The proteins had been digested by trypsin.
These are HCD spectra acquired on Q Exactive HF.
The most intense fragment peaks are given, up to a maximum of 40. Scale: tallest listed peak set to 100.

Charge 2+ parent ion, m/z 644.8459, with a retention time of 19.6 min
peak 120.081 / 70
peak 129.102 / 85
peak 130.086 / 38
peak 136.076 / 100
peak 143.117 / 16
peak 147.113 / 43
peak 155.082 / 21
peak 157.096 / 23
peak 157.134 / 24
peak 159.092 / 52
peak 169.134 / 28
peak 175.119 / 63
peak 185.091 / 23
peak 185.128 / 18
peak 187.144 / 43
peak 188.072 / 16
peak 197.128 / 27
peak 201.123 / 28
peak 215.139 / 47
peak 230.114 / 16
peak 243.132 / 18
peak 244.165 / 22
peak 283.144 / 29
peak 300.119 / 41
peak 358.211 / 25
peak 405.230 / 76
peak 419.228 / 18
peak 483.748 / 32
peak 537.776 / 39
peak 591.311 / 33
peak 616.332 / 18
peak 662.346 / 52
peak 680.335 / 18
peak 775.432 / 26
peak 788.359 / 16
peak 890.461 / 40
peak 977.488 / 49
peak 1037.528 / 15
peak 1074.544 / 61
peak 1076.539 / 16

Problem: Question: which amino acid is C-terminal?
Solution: The residue is arginine (R).

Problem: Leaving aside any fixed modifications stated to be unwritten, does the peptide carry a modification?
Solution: Modifications to report: none.

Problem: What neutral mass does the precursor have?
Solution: Neutral mass = 2 × (m/z − 1.00728) = 1287.677 Da.

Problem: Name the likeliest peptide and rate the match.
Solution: LTPSDLASLSER (0.90)

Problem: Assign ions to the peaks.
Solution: 175.119: y(1); 1074.544: y(10); 662.346: y(6); 977.488: y(9); 215.139: b(2); 187.144: a(2); 300.119: PSD internal; 890.461: y(8); 537.776: y(10)^2+; 591.311: y(5); 197.128: b(2)-H2O; 775.432: y(7)

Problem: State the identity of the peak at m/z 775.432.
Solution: That peak, m/z 775.432, is y(7): the last 7 residues (LASLSER), charge 1+.